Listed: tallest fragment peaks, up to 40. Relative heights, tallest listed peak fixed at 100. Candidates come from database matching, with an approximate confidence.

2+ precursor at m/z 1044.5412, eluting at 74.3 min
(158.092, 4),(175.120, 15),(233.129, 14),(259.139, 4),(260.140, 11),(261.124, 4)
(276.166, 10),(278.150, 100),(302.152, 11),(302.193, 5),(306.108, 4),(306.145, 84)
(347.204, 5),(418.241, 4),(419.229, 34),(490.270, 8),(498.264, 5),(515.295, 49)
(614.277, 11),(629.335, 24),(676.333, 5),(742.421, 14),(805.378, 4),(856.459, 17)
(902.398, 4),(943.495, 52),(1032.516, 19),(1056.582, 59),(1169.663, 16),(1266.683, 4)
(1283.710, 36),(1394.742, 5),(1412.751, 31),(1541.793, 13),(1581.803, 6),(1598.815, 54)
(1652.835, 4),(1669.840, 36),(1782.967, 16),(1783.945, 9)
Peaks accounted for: {"y1": 175.120, "y2": 276.166, "y3": 347.204, "y4": 418.241, "y5": 515.295, "y6": 629.335, "y7": 742.421, "y8": 856.459, "y9": 943.495, "y10": 1056.582, "y11": 1169.663, "y12": 1283.710, "y13": 1412.751, "y14": 1541.793, "y15": 1598.815, "y16": 1669.840, "b2": 306.145, "b3": 419.229, "b4": 490.270, "b6": 676.333, "b7": 805.378, "y1-NH3": 158.092, "y2-NH3": 259.139, "y5-NH3": 498.264, "y12-NH3": 1266.683, "y13-H2O": 1394.742, "y15-NH3": 1581.803, "b8-NH3": 902.398, "b15-H2O": 1652.835, "a2": 278.150}
Assignment: [Carbamidomethyl]-TFLAGEENLLSNLNPAATR
Confidence: 55%
Measured neutral mass: 2087.068 Da

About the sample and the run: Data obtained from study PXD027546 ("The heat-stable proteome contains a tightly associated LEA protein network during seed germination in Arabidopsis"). Taxon: Arabidopsis thaliana. Experimental condition: strain: Col-0; genotype: wild type; extract: heat-stable protein fraction. The protease used was trypsin. Run on Q Exactive HF, fragmented with HCD.